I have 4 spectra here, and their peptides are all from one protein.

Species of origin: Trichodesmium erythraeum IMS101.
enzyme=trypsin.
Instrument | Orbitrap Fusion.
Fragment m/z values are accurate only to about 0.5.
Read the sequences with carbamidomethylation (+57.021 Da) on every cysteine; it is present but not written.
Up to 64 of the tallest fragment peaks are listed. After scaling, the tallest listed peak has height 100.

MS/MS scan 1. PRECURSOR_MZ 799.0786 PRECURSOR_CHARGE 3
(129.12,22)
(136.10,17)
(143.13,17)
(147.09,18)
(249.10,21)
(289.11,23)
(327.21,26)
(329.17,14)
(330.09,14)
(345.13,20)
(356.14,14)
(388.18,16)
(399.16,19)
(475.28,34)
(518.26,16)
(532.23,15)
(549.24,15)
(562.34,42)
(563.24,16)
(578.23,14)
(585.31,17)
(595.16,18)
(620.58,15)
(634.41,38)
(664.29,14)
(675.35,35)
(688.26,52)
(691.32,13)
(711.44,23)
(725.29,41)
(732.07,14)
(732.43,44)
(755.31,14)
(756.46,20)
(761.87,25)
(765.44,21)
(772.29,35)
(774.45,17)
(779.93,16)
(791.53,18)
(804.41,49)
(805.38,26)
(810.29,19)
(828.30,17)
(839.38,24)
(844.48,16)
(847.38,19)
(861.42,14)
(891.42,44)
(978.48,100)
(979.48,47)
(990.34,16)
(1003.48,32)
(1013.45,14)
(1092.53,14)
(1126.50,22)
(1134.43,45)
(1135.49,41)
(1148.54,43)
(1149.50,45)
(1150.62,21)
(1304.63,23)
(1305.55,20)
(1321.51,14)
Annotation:
147.09,y1 +K
289.11,y3 +AA
388.18,y4 +V
475.28,y5 +S
562.34,y6 +S
675.35,y7 +I
891.42,y9 +SE
978.48,y10 +S
1148.54,y12 +GI
327.21,b3 +KVV
634.41,b5 +CM(+15.99)
691.32,b6 +G
861.42,b8 +LG
990.34,b9 +E
1304.63,b13
129.12,y1-H2O
804.41,y8 or b7
1134.43,b11 or y23(2+)
563.24,y6 iso1
979.48,y10 iso1
1305.55,b13 iso1
Sequence: KVVCM(+15.99)GLGESGIGISSEISSVAAK
Est. probability: 0.99

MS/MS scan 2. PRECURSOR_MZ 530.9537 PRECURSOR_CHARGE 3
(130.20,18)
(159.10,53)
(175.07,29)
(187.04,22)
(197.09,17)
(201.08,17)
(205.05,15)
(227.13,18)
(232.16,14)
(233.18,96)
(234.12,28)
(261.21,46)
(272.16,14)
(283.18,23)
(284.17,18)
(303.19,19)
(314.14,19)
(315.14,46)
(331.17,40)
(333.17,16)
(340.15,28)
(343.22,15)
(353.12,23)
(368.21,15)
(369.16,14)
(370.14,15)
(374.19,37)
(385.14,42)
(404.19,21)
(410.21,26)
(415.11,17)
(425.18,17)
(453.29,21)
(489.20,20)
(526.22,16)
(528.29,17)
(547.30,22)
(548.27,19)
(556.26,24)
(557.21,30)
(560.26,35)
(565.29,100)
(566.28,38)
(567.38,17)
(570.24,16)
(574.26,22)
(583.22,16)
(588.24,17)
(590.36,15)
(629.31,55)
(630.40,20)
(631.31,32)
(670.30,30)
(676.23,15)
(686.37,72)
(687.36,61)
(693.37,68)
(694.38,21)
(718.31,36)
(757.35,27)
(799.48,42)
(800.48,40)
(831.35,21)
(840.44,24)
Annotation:
175.07,y1 +R
385.14,y3 +PI
629.31,y5 +PM(+15.99)
315.14,y5(2+)
757.35,y7 +GA
370.14,b3 +QLQ
574.26,b5 +GF
368.21,y3-NH3
353.12,b3-NH3
410.21,b4-NH3
556.26,b5-H2O
557.21,b5-NH3
670.30,b6-NH3
630.40,y5 iso1
Sequence: QLQGFLFGAPM(+15.99)PIR
Est. probability: 0.98

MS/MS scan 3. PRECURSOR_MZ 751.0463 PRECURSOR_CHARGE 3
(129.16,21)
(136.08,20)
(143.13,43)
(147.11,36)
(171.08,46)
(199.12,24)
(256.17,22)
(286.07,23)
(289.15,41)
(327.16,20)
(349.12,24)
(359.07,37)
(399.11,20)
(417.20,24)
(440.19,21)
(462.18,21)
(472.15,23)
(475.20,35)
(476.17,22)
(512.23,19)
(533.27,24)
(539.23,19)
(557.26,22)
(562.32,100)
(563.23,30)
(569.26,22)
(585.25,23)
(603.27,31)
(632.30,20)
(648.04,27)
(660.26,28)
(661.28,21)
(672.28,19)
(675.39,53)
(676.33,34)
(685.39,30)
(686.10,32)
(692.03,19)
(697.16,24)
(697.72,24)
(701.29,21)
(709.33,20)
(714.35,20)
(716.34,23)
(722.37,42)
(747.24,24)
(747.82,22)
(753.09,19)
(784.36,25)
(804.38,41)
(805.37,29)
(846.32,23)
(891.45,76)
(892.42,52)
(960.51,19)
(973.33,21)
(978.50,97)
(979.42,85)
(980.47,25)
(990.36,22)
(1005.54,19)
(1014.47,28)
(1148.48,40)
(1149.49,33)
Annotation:
147.11,y1 +K
289.15,y3 +AA
475.20,y5 +SV
562.32,y6 +S
675.39,y7 +I
804.38,y8 +E
891.45,y9 +S
978.50,y10 +S
1148.48,y12 +GI
199.12,b2 +VV
359.07,b3 +C
660.26,b6 +MGL
846.32,b8 +GE
990.36,b10 +SG
129.16,y1-H2O
960.51,y10-H2O
472.15,b4-H2O
171.08,a2
462.18,a4
632.30,a6
563.23,y6 iso1
892.42,y9 iso1
1149.49,y12 iso1
Sequence: VVCMGLGESGIGISSEISSVAAK
Est. probability: 0.99

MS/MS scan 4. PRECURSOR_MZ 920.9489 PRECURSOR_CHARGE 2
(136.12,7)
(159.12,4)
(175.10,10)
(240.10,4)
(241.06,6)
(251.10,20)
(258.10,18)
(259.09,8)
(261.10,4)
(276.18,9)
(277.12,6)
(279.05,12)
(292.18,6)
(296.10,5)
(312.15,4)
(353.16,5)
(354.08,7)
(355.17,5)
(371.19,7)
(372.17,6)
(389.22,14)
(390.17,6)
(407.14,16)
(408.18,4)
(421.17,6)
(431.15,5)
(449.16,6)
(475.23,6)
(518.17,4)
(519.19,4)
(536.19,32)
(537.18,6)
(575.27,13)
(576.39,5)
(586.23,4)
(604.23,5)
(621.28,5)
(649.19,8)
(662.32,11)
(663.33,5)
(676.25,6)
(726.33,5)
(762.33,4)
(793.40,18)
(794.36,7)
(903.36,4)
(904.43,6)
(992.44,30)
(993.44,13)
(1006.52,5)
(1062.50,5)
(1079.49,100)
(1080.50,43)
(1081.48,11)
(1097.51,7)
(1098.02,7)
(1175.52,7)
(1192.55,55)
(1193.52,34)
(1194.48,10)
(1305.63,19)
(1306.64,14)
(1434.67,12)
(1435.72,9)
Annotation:
175.10,y1 +R
276.18,y2 +T
389.22,y3 +I
575.27,y4 +W
662.32,y5 +S
793.40,y6 +M
992.44,y8 +AQ
1079.49,y9 +S
1192.55,y10 +L
1305.63,y11 +L
1434.67,y12 +E
279.05,b2 +DY
407.14,b3 +Q
536.19,b4 +E
649.19,b5 +L
762.33,b6 +L
258.10,y2-H2O
371.19,y3-H2O
904.43,y7-NH3
1062.50,y9-NH3
1175.52,y10-NH3
261.10,b2-H2O
518.17,b4-H2O
519.19,b4-NH3
251.10,a2
621.28,a5
136.12,imm(Y)
159.12,imm(W)
408.18,b3 iso1
537.18,b4 iso1
576.39,y4 iso1
663.33,y5 iso1
794.36,y6 iso1
993.44,y8 iso1
1080.50,y9 iso1
1193.52,y10 iso1
1306.64,y11 iso1
1435.72,y12 iso1
Sequence: DYQELLSAQMSWITR
Est. probability: 0.99

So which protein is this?
4-hydroxybenzoate brominase (decarboxylating) (Tery_3826, Q10Y04).

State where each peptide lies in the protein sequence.
KVVCMGLGESGIGISSEISSVAAK (170-193), VVCMGLGESGIGISSEISSVAAK (171-193), DYQELLSAQMSWITR (229-243), QLQGFLFGAPMPIR (473-486).

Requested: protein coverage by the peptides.
Coverage 8% (53/638 residues).